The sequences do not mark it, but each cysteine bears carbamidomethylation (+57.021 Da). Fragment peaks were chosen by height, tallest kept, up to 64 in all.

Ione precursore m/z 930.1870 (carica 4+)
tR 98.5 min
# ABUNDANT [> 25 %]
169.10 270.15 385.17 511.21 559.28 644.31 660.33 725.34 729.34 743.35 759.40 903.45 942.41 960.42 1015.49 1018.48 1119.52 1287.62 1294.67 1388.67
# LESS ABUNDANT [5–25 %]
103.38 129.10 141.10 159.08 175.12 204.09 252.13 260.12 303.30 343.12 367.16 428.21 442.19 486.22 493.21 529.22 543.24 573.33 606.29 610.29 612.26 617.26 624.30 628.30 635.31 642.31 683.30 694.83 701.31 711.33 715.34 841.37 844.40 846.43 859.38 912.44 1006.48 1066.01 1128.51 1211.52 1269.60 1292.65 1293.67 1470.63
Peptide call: SATPATDGSATPATDGSVTPATDGSITPATDGSVTPATDR
Chance of being right: 90%
Competing matches: none
Calculated monoisotopic mass: 3716.7137 Da | Matched intensity: 69% | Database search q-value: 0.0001 | Protein match: CaM kinase-like vesicle-associated protein (CAMKV, Q8NCB2) | Protein positions: 385-424
Fragment annotation: internal PA-CO 141.10; b2+ 159.08; internal PA 169.10; y1+ 175.12; internal ATP-H2O 252.13; b3+ 260.12; internal ATP 270.15; internal PATD 385.17; b5+ 428.21; internal PATDG 442.19; internal PATDGS 529.22; y5+ 559.28; y13-H2O++ 635.31; y13++ 644.31; y6+ 660.33; b8-H2O+ 683.30; y14++ 694.83; b8+ 701.31; y7+ 759.40; b10-H2O+ 841.37; y8+ 846.43; b10+ 859.38; y9+ 903.45; b11-H2O+ 942.41; b11+ 960.42; y21-H2O++ 1006.48; y21++ 1015.49; y10+ 1018.48; y22++ 1066.01; y11+ 1119.52; b13+ 1128.51; y13-H2O+ 1269.60; y13+ 1287.62; y14+ 1388.67; b17-H2O+ 1470.63

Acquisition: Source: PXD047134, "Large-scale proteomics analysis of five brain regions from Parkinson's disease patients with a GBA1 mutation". The sample was taken from Homo sapiens. Experimental condition: material: brain tissue; clinical group: idiopathic Parkinson's disease. For digestion, trypsin was used. Mass spectrometer Q Exactive HF, fragmentation HCD.